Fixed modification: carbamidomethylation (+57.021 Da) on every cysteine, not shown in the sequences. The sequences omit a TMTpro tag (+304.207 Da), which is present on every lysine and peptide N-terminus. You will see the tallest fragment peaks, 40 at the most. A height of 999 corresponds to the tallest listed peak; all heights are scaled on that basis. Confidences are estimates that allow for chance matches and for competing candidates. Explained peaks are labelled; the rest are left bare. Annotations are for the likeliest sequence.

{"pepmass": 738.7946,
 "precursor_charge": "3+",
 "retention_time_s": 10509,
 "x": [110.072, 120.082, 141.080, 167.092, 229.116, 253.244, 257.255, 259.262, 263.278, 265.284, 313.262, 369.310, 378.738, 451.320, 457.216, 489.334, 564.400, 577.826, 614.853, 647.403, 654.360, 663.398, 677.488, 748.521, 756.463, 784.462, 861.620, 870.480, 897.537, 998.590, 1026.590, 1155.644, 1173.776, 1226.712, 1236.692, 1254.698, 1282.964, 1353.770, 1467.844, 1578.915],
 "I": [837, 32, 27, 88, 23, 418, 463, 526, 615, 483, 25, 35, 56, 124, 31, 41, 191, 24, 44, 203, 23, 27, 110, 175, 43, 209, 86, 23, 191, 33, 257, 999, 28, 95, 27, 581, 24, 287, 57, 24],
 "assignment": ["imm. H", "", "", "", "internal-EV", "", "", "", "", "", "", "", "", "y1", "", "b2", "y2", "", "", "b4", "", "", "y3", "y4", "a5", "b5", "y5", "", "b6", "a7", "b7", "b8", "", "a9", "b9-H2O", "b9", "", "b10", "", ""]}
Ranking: {"ALTGHLEEVVLALLK": 0.99}
Mods: only the fixed ones | Chemical formula: C90[13C]14H178N20[15N]4O27 | Share of listed intensity explained: 59% | Bond coverage: 12 of 14 | Measured neutral mass: 2213.362 Da

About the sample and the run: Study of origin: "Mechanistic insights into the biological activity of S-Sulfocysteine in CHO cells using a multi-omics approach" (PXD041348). The sample is from Cricetulus griseus. Protein cleavage by trypsin. The mass spectrometer was timsTOF Pro.